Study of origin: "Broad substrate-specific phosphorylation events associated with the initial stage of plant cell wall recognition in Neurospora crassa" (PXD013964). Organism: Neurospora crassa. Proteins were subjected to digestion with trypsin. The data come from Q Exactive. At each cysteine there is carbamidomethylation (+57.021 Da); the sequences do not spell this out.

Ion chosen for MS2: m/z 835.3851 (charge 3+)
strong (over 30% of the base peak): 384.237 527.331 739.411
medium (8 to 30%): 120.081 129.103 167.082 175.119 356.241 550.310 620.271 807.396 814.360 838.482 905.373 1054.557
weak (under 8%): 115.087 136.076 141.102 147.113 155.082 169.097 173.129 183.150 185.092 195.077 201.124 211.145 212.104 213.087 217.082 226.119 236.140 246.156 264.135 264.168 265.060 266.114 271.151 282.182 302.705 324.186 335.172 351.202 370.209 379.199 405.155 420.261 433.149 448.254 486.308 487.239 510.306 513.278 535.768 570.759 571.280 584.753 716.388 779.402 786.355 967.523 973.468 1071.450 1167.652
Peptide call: RGGIPS(ph)PCPS(ph)PAISEVPDPLAAR
Est. probability: 99%
Modified residues: phosphorylation on S6 and phosphorylation on S10; Chemical formula: C101H168N30O38P2S; Theoretical neutral mass: 2503.1332 Da; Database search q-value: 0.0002; Protein: Inositol hexakisphosphate and diphosphoinositol-pentakisphosphate kinase (NCU07010, V5IPD8); Observed mass: 2503.133 Da; Order not fixed by the main ion series: R1-G3, P5-C8, P9-A12, P17-D18, P19-A21
Interpreted peaks: y_5 (527.331), b_4 (384.237), y_7 (739.411), y_10 (1054.557), a_4 (356.241), y_1 (175.119), b_8-98 (807.396), b_6-98 (550.310), b_8 (905.373), y_8 (838.482), b_12-98(2+) (620.271), int. PS(ph)PA (433.149), int. PA (169.097), int. SE (217.082), int. PS(ph) (265.060), int. IS (201.124), y_7(2+) (370.209), y_9 (967.523), int. PD (213.087), b_10-98 (1071.450), int. PAI (282.182), int. PA-28 (141.102), y_11 (1167.652), int. PD-28 (185.092), int. IP-28 (183.150), y_5-17 (510.306), int. IS-28 (173.129), b_11-98(2+) (584.753), b_3 (271.151), b_7-98(2+) (324.186), int. IP (211.145), y_5(2+) (264.168), y_2 (246.156)